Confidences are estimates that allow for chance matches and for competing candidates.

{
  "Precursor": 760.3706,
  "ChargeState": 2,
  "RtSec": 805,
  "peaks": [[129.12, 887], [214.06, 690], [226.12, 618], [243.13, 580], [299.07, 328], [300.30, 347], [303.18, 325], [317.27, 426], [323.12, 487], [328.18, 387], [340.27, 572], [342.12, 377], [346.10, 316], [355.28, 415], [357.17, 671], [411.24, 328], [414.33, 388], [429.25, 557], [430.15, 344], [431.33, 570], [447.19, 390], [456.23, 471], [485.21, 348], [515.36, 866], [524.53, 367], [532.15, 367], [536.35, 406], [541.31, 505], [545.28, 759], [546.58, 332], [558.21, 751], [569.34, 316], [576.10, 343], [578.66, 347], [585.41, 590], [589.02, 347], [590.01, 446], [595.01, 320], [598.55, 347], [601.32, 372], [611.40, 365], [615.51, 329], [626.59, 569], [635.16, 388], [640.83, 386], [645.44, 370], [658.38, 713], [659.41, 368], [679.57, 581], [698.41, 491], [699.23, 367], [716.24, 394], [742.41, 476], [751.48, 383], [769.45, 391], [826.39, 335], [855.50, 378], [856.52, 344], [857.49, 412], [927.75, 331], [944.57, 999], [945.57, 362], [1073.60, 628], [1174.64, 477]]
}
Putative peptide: GSSNTESAQLNNKVA
Probability: 0.99
Modifications: none
Chemical formula: C60H102N20O26
Theoretical neutral mass: 1518.7274 Da
Share of listed intensity explained: 29%
Organism: Ruminiclostridium cellulolyticum
Measured neutral mass: 1518.727 Da
Cleavage: one end was not made by the enzyme
Residues the ladder does not order: G1-N4, A8-Q9, K13-A15
Labelled peaks:
y3: 317.27
b4-H2O: 328.18
b4: 346.10
b5-H2O or y8^2: 429.25
y4: 431.33
b5: 447.19
y5: 545.28
b6-H2O: 558.21
y6: 658.38
y6 isotope: 659.41
precursor-H2O^2: 751.48
y8: 857.49
y9: 944.57
y9 isotope: 945.57
y10: 1073.60
y11: 1174.64

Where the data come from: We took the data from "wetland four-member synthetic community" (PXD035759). A four-species synthetic wetland community (cellulolytic fermenter, sulfate reducer, hydrogenotrophic and acetoclastic methanogens) was grown on cellulose for 7 days, with or without daily sulfate addition, to study cross-feeding and the response to sulfate intrusion. Sample details: organism: Ruminiclostridium cellulolyticum + Desulfovibrio vulgaris + Methanospirillum hungatei + Methanosaeta concilii; strain: H10 + Hildenborough + JF-1 + GP6; material: cells (quad-culture cell pellet); medium: modified VM medium with 10 g/L cellulose. Peptides were generated by digestion with trypsin. Data were collected with HCD fragmentation on LTQ Orbitrap Elite. Fragment m/z values are accurate only to about 0.5.